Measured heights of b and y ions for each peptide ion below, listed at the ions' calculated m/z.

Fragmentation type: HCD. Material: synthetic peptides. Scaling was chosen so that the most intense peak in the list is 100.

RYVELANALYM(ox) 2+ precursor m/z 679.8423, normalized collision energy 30
```text
166.053 : 68% <y1>
329.117 : 100% <y2>
366.706 : 5% <b6++>
419.240 : 2% <b3>
423.727 : 12% <b7++>
442.201 : 6% <y3>
459.246 : 24% <b8++>
513.238 : 2% <y4>
548.283 : 6% <b4>
661.367 : 9% <b5>
732.404 : 11% <b6>
846.447 : 18% <b7>
917.484 : 41% <b8>
1030.568 : 75% <b9>
1193.631 : 24% <b10>
```

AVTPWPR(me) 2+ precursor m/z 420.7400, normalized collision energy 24
```text
171.113 : 49% <b2>
189.135 : 3% <y1>
272.160 : 21% <b3>
285.163 : 77% <y4++>
286.187 : 14% <y2>
335.687 : 66% <y5++>
472.267 : 19% <y3>
569.319 : 100% <y4>
652.345 : 1% <b6>
670.367 : 53% <y5>
```

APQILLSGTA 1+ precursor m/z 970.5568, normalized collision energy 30
```text
169.097 : 7% <b2>
297.156 : 47% <b3>
410.240 : 100% <b4>
448.240 : 4% <y5>
523.324 : 96% <b5>
636.408 : 29% <b6>
723.440 : 10% <b7>
881.509 : 8% <b9>
```

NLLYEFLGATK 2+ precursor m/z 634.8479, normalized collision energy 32
```text
147.113 : 6% <y1>
228.134 : 62% <b2>
248.160 : 8% <y2>
319.198 : 7% <y3>
341.218 : 49% <b3>
376.219 : 28% <y4>
464.742 : 2% <y8++>
489.303 : 16% <y5>
636.372 : 25% <y6>
765.414 : 38% <y7>
928.477 : 100% <y8>
1041.562 : 72% <y9>
```

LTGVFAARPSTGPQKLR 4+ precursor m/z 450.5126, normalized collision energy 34
```text
175.119 : 6% <y1>
215.139 : 5% <b2>
288.203 : 2% <y2>
321.208 : 4% <y5++>
349.719 : 2% <y6++>
416.298 : 3% <y3>
427.918 : 1% <y12+++>
476.941 : 11% <y13+++>
492.285 : 2% <y9++>
544.357 : 3% <y4>
570.336 : 2% <y10++>
605.854 : 18% <y11++>
641.373 : 48% <y12++>
698.431 : 3% <y6>
714.907 : 100% <y13++>
764.441 : 7% <y14++>
792.952 : 8% <y15++>
983.563 : 8% <y9>
```